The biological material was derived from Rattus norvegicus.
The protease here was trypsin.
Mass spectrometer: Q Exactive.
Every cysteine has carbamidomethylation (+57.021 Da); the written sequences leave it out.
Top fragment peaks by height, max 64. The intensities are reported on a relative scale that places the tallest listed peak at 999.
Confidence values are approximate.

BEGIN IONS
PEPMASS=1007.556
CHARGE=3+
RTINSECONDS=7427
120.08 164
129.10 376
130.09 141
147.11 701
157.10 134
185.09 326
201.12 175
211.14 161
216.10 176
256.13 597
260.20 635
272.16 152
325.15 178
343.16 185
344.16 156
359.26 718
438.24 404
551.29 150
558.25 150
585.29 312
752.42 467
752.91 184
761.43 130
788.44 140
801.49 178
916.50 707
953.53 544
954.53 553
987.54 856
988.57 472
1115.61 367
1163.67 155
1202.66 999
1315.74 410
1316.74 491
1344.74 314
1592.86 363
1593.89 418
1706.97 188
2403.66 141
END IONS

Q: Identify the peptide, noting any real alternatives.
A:
1. SPASIEVLRPLEAASAILSQADSQQVVLK, 99%

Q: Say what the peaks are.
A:
- 1202.66: y11
- 987.54: y9
- 359.26: y3
- 916.50: y8
- 147.11: y1
- 260.20: y2
- 256.13: b3
- 954.53: b9 13C
- 953.53: b9
- 1316.74: y12 13C
- 752.42: b15-H2O 2+
- 1315.74: y12
- 438.24: b5-H2O
- 129.10: y1-H2O
- 1115.61: y10
- 1592.86: b16
- 185.09: b2
- 585.29: b6
- 343.16: b4
- 752.91: b15-NH3 2+
- 325.15: b4-H2O
- 801.49: y7
- 216.10: int SQ
- 201.12: int SI
- 211.14: int PL
- 344.16: int SQQ
- 1163.67: b11
- 272.16: int ASI
- 130.09: y1-NH3
- 788.44: b16-NH3 2+
- 157.10: a2
- 761.43: b15 2+

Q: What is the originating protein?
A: Guanine nucleotide-binding protein-like 3 (Gnl3, Q811S9), residues 319 to 347.

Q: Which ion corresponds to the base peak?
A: The signal at m/z 1202.66 corresponds to y11, namely the last 11 residues (SQADSQQVVLK), charge 1+.